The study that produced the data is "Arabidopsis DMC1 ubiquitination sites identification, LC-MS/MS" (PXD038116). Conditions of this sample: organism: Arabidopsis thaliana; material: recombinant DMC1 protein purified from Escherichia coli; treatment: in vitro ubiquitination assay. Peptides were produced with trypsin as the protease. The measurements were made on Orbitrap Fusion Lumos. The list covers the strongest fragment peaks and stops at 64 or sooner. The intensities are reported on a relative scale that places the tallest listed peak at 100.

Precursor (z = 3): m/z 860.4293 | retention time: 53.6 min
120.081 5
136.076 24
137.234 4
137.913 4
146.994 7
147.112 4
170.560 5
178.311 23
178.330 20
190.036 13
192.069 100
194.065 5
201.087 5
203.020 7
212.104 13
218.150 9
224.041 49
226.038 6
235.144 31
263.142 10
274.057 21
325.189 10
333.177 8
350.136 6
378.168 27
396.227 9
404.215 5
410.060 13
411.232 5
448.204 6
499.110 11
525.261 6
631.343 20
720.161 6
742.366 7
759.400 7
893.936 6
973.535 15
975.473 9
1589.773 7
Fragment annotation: 147.112 y1 +K, 218.150 y2 +A, 333.177 y3 +D, 404.215 y4 +A, 631.343 y7 +GGI, 759.400 y8 +Q, 973.535 y10 +IT, 263.142 b2 +VY, 378.168 b3 +D, 742.366 y8-NH3, 1589.773 y16-NH3, 235.144 a2, 325.189 internal PNL, 350.136 internal YDA, 396.227 internal APNL, 120.081 imm F, 136.076 imm Y
Assignment: VYDAPNLAEAEASFQITQGGIADAK
P(correct): 90%
Chemical formula: C113H175N29O40; Calculated mass: 2578.2551 Da; Matched intensity: 37%; Precursor neutral mass: 2578.266 Da; Order taken from the database: V1-Y2, A4-Q15, I16-T17, G19-I21